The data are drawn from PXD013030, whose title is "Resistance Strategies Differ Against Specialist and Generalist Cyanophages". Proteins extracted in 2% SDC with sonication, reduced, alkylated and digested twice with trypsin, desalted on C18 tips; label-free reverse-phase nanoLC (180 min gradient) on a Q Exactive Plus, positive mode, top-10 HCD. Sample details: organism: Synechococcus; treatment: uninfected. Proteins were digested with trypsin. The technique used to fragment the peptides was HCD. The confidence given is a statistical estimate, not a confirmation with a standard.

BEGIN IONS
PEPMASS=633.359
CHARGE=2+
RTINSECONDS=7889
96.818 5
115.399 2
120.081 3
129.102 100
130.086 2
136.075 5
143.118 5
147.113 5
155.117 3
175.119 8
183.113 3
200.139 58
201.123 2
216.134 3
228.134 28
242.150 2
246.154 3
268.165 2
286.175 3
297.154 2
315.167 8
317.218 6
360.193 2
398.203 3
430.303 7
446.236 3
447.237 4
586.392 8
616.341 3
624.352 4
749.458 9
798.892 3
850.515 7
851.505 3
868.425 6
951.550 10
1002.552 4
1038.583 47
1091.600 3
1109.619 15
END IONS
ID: [Carbamidomethyl]-VASTTYGVLGIK - 80%; else something unlisted - 20%
Peak annotations:
129.102: a1
130.086: y1-NH3
136.075: immonium Y
147.113: y1
200.139: a2
228.134: b2
297.154: b3-H2O
315.167: b3
317.218: y3
398.203: b4-H2O
430.303: y4
586.392: y6
624.352: precursor-H2O++
749.458: y7
951.550: y9
1038.583: y10
1091.600: y11-H2O
1109.619: y11